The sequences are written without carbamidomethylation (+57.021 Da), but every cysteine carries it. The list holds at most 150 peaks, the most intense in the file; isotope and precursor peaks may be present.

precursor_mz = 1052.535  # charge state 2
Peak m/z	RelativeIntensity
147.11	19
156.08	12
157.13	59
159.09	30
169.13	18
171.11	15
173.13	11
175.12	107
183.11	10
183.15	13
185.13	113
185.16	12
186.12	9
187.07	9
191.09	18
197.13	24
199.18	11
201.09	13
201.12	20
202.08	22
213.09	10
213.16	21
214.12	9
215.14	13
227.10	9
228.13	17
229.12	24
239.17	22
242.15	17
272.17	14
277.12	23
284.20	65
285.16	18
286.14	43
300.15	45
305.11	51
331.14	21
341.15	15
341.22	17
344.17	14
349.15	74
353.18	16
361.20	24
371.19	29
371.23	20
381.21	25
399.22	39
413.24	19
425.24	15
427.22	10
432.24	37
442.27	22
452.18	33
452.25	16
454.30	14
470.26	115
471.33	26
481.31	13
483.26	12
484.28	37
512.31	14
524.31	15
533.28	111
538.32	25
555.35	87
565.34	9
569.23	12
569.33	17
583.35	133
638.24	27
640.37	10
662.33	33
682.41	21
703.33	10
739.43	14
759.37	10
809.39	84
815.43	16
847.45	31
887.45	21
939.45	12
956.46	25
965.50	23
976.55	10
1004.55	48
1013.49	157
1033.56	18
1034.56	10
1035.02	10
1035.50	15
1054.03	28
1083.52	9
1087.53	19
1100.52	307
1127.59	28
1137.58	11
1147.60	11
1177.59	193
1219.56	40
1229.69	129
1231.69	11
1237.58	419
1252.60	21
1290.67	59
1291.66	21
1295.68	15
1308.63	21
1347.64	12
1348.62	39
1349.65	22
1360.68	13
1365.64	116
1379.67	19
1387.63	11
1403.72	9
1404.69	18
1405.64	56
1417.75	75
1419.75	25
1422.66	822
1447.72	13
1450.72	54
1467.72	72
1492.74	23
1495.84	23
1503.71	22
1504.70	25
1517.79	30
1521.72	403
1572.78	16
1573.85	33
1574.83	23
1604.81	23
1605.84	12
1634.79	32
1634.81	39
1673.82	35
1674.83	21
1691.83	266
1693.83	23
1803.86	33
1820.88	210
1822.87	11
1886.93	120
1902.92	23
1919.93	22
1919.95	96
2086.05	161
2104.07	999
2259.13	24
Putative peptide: ALVEGLVGQHSGFFETAWR
Chance of being right: 99%
Mods: none
Chemical formula: C97H142N26O27
Monoisotopic mass: 2103.0538 Da
Cleavages seen: 17 of 18
Taxon: Streptomyces rimosus
Neutral mass: 2103.055 Da
Order taken from the database: A1-L2
Fragment matches:
175.12 → y1
361.20 → y2
432.24 → y3
533.28 → y4
662.33 → y5
809.39 → y6
956.46 → y7
1013.49 → y8
1100.52 → y9
1237.58 → y10
1365.64 → y11
1422.66 → y12
1521.72 → y13
1634.81 → y14
1691.83 → y15
1820.88 → y16
1919.93 → y17
185.13 → b2
284.20 → b3
413.24 → b4
470.26 → b5
583.35 → b6
682.41 → b7
1004.55 → b10
1295.68 → b13
344.17 → y2-NH3
1219.56 → y10-H2O
1347.64 → y11-H2O
1348.62 → y11-NH3
1405.64 → y12-NH3
1503.71 → y13-H2O
1504.70 → y13-NH3
1673.82 → y15-H2O
1902.92 → y17-NH3
452.25 → b5-H2O
565.34 → b6-H2O
157.13 → a2
442.27 → a5
555.35 → a6
976.55 → a10
2104.07 → prec
171.11 → GL internal
185.16 → LV-CO internal
187.07 → EG internal
201.12 → VE-CO internal
213.16 → LV internal
229.12 → VE internal
277.12 → FE internal
286.14 → VEG internal
300.15 → EGL internal
399.22 → LVEG internal
159.09 → immonium W
1674.83 → y15-H2O isotope

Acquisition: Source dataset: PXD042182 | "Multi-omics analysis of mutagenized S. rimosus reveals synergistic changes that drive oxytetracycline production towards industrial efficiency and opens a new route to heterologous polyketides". Sample organism: Streptomyces rimosus subsp. rimosus. Sample conditions: material: cells. The enzyme used for digestion was trypsin. Data acquired on Q Exactive HF. Fragment peaks have been charge-reduced to 1+ wherever their charge could be determined.